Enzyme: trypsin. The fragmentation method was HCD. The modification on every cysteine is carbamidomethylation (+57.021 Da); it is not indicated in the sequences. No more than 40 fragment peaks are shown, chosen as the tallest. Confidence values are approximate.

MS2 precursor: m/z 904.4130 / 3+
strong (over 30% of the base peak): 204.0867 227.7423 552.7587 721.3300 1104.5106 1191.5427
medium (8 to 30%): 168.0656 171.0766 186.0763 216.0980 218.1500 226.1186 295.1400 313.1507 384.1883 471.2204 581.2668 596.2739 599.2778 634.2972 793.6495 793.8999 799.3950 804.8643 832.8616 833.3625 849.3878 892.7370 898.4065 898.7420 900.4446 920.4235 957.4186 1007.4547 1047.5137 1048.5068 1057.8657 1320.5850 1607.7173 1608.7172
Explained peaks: y10++ at 552.76 | y6 at 721.33 | y11 at 1191.54 | precursor-NH3+++ at 898.74 | int PQ at 226.12 | y11++ at 596.27 | y7 at 849.39 | b8 at 799.40 | b3 at 313.15 | y8 at 920.42 | y9 at 1007.45 | b6 at 599.28 | y16++ 13C at 833.36 | y5 at 634.30 | int PQSA at 384.19 | b9 at 900.44 | precursor-H2O+++ at 898.41 | b2 at 216.10 | y16++ at 832.86 | b16 13C at 1608.72 | y12 at 1320.59 | y2 at 218.15 | b6-H2O at 581.27 | b16 at 1607.72 | int PQSAS at 471.22 | b3-H2O at 295.14 | b10 at 1047.51
Potential peptides:
  QSPQSASLTFGEGTESPSAQSCQQAK (confidence 98%)
Modifications: only the fixed ones | Chemical formula: C110H175N33O45S | Calculated mass: 2710.2141 Da | Share of listed intensity explained: 59% | Stretches of unproven order: Q1-S2, Q4-A6, S7-L8, G11-T14, C22-Q24, A25-K26